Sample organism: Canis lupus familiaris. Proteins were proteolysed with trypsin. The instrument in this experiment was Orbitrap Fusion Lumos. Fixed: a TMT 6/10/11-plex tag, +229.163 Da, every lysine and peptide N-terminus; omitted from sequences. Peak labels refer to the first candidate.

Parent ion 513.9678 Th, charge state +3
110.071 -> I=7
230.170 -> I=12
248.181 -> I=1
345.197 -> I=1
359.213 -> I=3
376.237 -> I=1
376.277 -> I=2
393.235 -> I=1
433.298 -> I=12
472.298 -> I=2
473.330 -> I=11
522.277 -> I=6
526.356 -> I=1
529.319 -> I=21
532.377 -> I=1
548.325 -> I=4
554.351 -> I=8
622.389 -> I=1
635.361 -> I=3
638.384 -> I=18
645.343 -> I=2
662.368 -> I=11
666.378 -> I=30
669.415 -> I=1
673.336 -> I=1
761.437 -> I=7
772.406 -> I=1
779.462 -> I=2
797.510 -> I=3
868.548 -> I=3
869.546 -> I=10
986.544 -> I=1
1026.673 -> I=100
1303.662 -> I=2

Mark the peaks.
y1 = 376.28, y2 = 433.30, y3 = 548.33, y4 = 662.37, y5 = 761.44, b1 = 359.21, b2 = 472.30, b3 = 529.32, b4 = 666.38, b5 = 779.46, y4-NH3 = 645.34, a4 = 638.38, immonium H = 110.07, cleaved tag = 230.17

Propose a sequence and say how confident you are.
#1 EIGHIVNDGK | confident

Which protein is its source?
Laminin subunit alpha-3 (LAMA3, A0A8C0P419), residues 2672 to 2681; number of other genes with the same peptide: 1.

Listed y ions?
y1, y2, y3, y4 and y5.

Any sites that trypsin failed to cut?
Zero.

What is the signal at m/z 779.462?
mz=779.462; ion=b5; description=the first 5 residues (EIGHI), charge 1+